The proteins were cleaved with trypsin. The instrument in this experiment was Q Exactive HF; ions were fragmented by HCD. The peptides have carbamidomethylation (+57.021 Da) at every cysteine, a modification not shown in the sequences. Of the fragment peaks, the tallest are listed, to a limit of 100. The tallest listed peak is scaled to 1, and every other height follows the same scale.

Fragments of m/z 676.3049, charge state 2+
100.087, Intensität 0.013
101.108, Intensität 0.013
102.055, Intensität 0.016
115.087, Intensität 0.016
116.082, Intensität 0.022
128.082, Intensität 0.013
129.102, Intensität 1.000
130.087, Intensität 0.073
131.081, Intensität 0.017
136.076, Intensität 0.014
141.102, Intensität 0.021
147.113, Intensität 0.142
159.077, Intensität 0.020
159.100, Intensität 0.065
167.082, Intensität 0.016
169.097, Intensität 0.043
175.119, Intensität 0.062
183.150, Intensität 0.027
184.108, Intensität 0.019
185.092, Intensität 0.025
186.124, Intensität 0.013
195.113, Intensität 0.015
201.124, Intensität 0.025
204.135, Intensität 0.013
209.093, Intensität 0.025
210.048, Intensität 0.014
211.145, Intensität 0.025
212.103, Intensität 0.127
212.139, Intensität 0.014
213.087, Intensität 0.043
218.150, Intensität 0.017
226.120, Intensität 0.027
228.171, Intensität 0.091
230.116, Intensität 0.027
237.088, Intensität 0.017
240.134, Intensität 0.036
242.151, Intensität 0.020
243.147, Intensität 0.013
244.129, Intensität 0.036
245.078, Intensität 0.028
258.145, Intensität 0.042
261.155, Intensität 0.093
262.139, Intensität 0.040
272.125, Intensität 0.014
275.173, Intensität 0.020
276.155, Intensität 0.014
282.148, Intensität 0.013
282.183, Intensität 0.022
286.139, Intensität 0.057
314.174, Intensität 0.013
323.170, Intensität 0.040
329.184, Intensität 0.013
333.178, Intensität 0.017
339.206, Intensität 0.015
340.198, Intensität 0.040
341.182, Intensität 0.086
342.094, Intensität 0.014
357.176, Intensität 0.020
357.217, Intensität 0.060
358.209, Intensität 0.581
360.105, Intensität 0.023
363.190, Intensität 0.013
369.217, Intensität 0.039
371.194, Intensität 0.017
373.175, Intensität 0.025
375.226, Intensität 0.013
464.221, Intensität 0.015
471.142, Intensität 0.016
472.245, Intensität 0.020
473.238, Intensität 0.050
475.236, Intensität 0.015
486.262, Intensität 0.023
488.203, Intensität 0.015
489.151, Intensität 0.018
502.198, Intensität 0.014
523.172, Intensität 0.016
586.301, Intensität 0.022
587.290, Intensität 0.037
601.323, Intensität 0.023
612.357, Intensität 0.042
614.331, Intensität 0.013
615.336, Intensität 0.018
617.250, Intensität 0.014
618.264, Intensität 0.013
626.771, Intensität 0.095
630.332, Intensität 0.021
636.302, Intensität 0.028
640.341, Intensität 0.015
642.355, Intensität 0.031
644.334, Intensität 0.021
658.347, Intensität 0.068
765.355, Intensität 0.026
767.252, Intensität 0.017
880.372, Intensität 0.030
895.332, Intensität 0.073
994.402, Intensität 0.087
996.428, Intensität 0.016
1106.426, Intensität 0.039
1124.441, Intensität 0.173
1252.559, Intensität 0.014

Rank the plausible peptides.
- VKEDDEYDPNK (0.99)

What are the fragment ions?
101.108 imm K | 102.055 imm E | 129.102 y1-H2O | 130.087 y1-NH3 | 136.076 imm Y | 147.113 y1 | 211.145 b2-NH3 | 228.171 b2 | 243.147 y2-H2O | 244.129 y2-NH3 | 261.155 y2 | 339.206 b3-H2O | 340.198 y3-H2O | 341.182 y3-NH3 | 342.094 internal EDD-H2O | 357.217 b3 | 358.209 y3 | 360.105 internal EDD | 373.175 internal KED | 472.245 b4 | 473.238 y4 | 488.203 internal KEDD | 489.151 internal EDDE | 523.172 internal DDEY | 618.264 y10-NH3++ | 626.771 y10++ | 636.302 y5 | 765.355 y6 | 880.372 y7 | 994.402 b8 | 1106.426 y9-H2O | 1124.441 y9

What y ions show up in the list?
y1, y2, y3, y4, y5, y6, y7, y9 and y10.

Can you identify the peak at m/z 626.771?
m/z 626.771 is y10++: the last 10 residues (KEDDEYDPNK), charge 2+.

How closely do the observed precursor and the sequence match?
Using the theoretical m/z of 676.3042, one obtains an error of +1.0 ppm.

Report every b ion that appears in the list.
b2, b3, b4 and b8.